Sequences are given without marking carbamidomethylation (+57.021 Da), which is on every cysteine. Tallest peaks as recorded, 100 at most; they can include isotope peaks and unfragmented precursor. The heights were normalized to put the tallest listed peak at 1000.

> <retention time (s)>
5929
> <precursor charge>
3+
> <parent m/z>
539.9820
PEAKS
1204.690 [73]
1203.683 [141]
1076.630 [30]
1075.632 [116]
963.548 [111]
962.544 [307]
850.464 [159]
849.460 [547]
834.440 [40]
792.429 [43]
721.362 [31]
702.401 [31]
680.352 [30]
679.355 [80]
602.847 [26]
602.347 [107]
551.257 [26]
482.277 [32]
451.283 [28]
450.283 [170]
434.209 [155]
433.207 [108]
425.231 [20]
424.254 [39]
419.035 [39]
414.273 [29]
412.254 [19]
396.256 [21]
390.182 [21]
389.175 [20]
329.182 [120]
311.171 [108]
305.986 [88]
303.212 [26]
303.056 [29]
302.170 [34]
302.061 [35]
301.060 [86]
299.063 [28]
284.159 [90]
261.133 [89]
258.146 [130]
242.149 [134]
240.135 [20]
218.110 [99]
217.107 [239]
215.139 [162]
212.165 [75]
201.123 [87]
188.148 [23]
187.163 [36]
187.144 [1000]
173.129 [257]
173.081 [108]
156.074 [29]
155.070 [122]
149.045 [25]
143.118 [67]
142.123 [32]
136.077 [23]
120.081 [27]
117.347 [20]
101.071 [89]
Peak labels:
imm(F)	120.081
internal-LS-CO	173.129
a2	187.144
a2 isotope	188.148
internal-LS	201.123
b2	215.139
internal-SIG-H2O	240.135
internal-IGA	242.149
internal-SIG	258.146
b3-H2O	284.159
b3	302.170
y2	303.212
internal-SIGA	329.182
y7 2+	425.231
y3	450.283
y3 isotope	451.283
y11 2+	602.347
y11 2+ isotope	602.847
y5	679.355
y13 2+	702.401
y6	792.429
y7	849.460
y7 isotope	850.464
y8	962.544
y8 isotope	963.548
y9	1075.632
y9 isotope	1076.630
y11	1203.683
y11 isotope	1204.690
Candidates, best first:
  TLSIGALLGLNDFRK | 99%
Formula: C73H124N20O21
Theoretical neutral mass: 1616.9250 Da
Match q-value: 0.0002
Measured neutral mass: 1616.924 Da

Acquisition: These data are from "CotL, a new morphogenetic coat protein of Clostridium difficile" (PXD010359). Sample species: Clostridioides difficile 630. Conditions of this sample: strain: 630; material: spores; extract: total spore proteins, urea 8 M. Digestion: trypsin. Setup: Q Exactive HF, HCD.